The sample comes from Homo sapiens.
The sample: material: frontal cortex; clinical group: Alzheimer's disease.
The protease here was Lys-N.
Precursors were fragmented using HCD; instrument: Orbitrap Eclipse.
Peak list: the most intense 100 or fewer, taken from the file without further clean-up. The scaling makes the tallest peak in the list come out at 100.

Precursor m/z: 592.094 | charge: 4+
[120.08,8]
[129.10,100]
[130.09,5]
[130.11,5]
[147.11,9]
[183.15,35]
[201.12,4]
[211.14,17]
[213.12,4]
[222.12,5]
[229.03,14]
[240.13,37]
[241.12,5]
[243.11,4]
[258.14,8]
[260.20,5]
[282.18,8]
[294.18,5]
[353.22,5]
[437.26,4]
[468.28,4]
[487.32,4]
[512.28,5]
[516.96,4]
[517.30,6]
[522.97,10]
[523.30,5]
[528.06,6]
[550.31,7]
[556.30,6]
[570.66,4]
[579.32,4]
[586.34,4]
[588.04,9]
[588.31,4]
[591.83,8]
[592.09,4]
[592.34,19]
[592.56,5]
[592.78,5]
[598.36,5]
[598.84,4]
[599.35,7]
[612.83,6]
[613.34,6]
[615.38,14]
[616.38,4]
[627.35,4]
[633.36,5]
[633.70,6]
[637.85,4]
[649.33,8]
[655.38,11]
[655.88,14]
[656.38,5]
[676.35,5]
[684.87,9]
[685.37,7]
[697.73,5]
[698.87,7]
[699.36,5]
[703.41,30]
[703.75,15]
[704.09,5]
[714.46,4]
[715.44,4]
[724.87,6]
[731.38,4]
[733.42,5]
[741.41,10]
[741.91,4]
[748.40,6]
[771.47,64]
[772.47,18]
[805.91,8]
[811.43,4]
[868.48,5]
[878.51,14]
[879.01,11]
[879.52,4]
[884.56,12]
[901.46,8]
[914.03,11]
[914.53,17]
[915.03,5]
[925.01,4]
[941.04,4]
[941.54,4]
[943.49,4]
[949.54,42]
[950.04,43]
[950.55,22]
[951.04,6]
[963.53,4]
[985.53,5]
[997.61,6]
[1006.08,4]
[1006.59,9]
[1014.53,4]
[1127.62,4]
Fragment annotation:
| m/z | ion |
|---|---|
| 147.11 | y1 |
| 260.20 | y2 |
| 487.32 | y4 |
| 615.38 | y5 |
| 714.46 | y6 |
| 771.47 | y7 |
| 884.56 | y8 |
| 878.51 | y16²⁺ |
| 914.03 | y17²⁺ |
| 949.54 | y18²⁺ |
| 633.36 | y18³⁺ |
| 1006.08 | y19²⁺ |
| 703.41 | y20³⁺ |
| 258.14 | b2 |
| 468.28 | b4 |
| 627.35 | b12²⁺ |
| 684.87 | b13²⁺ |
| 741.41 | b14²⁺ |
| 129.10 | y1-H2O |
| 130.09 | y1-NH3 |
| 598.36 | y5-NH3 |
| 240.13 | b2-H2O |
| 241.12 | b2-NH3 |
| 676.35 | b13-NH3²⁺ |
| 592.09 | parent⁴⁺ |
| 282.18 | int(PIA) |
| 353.22 | int(PIAA) |
| 130.11 | y1-H2O iso1 |
| 616.38 | y5 iso1 |
| 633.70 | y18³⁺ iso1 |
| 685.37 | b13²⁺ iso1 |
| 741.91 | b14²⁺ iso1 |
| 772.47 | y7 iso1 |
| 879.01 | y16²⁺ iso1 |
| 914.53 | y17²⁺ iso1 |
| 915.03 | y17²⁺ iso2 |
| 950.04 | y18²⁺ iso1 |
| 950.55 | y18²⁺ iso2 |
| 951.04 | y18²⁺ iso3 |
| 1006.59 | y19²⁺ iso1 |
Top hit: KEPIAASTNRGKDLIGVQNLLK (prob. 99%)
Formula: C103H181N31O32
Monoisotopic mass: 2364.3489 Da
Matched intensity: 59%
Bonds covered: 14 of 21
Measured neutral mass: 2364.347 Da